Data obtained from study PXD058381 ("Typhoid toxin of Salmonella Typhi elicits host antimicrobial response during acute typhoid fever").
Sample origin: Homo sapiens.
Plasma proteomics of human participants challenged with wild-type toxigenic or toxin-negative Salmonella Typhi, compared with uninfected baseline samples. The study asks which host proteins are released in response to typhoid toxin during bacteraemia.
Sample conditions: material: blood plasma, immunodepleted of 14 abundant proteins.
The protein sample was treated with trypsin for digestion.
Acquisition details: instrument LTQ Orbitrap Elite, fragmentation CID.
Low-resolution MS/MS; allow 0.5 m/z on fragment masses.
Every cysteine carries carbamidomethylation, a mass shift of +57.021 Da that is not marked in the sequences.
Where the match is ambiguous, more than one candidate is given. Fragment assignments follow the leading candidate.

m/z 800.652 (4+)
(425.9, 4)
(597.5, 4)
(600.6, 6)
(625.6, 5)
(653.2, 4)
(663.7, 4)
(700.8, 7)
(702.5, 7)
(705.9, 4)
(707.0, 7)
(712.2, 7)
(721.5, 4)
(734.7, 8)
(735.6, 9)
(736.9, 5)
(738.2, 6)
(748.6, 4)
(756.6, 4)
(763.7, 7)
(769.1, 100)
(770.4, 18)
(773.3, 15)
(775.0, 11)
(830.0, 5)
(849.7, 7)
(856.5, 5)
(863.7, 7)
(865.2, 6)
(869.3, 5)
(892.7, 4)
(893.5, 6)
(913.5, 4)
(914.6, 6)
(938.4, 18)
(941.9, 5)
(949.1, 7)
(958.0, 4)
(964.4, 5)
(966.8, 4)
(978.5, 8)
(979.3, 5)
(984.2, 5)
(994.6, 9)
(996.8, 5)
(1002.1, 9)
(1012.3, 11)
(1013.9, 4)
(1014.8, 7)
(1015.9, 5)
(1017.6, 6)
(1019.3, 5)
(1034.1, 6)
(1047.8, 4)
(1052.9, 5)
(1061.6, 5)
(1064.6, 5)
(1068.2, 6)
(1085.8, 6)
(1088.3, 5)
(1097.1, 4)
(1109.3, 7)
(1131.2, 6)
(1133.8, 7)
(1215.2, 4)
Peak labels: none
Likeliest peptide: none found